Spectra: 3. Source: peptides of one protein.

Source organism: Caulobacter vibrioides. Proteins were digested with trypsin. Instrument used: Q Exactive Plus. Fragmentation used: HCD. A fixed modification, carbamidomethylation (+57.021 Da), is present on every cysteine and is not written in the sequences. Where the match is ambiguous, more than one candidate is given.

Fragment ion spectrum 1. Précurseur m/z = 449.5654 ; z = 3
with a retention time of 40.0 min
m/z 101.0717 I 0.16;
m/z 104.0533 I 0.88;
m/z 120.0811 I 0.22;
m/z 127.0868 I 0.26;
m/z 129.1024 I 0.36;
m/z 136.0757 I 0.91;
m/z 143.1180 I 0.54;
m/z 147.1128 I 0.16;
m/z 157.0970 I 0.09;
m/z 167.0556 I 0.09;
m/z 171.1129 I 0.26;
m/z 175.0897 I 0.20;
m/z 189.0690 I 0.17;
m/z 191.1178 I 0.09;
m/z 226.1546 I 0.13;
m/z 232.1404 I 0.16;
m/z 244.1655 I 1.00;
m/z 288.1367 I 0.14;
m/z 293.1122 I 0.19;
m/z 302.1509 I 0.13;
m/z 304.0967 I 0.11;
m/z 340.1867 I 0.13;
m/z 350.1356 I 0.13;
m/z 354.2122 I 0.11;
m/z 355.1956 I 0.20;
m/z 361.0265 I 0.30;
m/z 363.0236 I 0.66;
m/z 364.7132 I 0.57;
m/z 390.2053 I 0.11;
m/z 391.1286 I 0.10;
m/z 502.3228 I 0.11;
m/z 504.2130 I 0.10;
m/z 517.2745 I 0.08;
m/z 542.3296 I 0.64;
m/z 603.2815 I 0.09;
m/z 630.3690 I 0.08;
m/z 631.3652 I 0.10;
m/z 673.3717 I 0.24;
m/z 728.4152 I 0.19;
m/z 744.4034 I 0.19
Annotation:
147.1128  y1 +K
244.1655  y2 +P
542.3296  y5 +GLQ
673.3717  y6 +M
744.4034  y7 +A
504.2130  b5
603.2815  b6 +V
129.1024  y1-H2O
226.1546  y2-H2O
354.2122  y3-H2O
355.1956  y3-NH3
288.1367  internal MGV
302.1509  internal VAM
304.0967  internal DMG
391.1286  internal SDMG
101.0717  imm(Q)
104.0533  imm(M)
Possible peptides: {"LSDMGVAMGLQPK": "secure"}

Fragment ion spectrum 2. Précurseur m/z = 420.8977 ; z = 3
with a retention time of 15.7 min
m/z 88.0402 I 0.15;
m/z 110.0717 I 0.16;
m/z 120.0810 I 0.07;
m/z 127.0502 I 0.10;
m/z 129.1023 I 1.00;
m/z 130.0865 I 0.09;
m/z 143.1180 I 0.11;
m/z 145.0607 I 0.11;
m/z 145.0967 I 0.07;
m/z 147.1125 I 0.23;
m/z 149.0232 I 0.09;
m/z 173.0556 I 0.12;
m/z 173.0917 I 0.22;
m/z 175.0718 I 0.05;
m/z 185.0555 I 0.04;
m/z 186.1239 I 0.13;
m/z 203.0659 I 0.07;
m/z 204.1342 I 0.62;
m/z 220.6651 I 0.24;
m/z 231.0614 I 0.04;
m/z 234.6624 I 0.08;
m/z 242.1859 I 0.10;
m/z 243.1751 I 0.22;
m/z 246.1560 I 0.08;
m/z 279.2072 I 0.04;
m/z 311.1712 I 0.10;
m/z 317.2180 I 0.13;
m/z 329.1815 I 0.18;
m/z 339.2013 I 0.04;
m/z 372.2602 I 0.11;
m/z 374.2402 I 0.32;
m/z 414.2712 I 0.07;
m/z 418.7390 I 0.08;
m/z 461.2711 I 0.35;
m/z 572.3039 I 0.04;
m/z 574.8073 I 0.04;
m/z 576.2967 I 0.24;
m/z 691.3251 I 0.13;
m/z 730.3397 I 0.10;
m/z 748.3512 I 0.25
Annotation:
147.1125  y1 +K
204.1342  y2 +G
317.2180  y3 +L
374.2402  y4 +G
461.2711  y5 +S
576.2967  y6 +D
691.3251  y7 +D
748.3512  y8 +G
242.1859  b2 +IK
414.2712  b4 +TA
129.1023  y1-H2O
130.0865  y1-NH3
186.1239  y2-H2O
730.3397  y8-H2O
127.0502  internal SG-H2O
145.0607  internal SG
145.0967  internal TA-CO
173.0556  internal GD
173.0917  internal TA
175.0718  internal DS-CO
185.0555  internal DS-H2O
203.0659  internal DS
231.0614  internal DD
329.1815  internal TAVG
88.0402  imm(D)
Possible peptides: {"IKTAVGDDSGLGK": "secure"}

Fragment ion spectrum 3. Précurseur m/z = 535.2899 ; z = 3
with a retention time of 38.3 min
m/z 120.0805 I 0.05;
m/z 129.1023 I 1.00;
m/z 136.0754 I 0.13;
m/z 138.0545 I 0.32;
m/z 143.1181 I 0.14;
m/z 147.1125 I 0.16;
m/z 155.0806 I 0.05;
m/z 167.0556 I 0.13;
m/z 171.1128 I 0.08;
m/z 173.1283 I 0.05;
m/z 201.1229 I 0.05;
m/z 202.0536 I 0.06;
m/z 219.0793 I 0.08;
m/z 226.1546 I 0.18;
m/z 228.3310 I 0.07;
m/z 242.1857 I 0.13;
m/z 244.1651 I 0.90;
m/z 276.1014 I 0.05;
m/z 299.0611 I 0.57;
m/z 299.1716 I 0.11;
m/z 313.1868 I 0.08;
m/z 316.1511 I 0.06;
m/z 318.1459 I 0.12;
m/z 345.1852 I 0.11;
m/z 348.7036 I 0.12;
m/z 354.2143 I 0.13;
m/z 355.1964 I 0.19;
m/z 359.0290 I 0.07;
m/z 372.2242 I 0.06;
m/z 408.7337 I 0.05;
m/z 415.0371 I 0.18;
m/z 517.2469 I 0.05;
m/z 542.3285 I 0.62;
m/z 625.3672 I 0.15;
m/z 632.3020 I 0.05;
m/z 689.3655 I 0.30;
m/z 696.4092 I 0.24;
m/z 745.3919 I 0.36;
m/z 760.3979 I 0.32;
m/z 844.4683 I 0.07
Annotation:
147.1125  y1 +K
244.1651  y2 +P
372.2242  y3 +Q
542.3285  y5 +GL
689.3655  y6 +M(+15.99)
345.1852  y6^2
760.3979  y7 +A
242.1857  b2 +LK
745.3919  b7
129.1023  y1-H2O
226.1546  y2-H2O
354.2143  y3-H2O
355.1964  y3-NH3
625.3672  y6-CH4SO
313.1868  y6-CH4SO^2
143.1181  internal VA-CO
171.1128  internal VA
173.1283  internal LS-CO
201.1229  internal LS
219.0793  internal AM(+15.99)
276.1014  internal AM(+15.99)G
299.1716  internal GLQ
316.1511  internal LSD
318.1459  internal VAM(+15.99)
Possible peptides: {"LKLSDMGVAM(+15.99)GLQPK": "secure"}

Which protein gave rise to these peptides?
Nonspecific lipid-transfer protein (CCNA_02337, A0A0H3CBU0).

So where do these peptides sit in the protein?
IKTAVGDDSGLGK (11-23), LKLSDMGVAMGLQPK (79-93), LSDMGVAMGLQPK (81-93).

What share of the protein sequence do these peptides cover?
Sequence coverage is 27% (28 of 102 residues).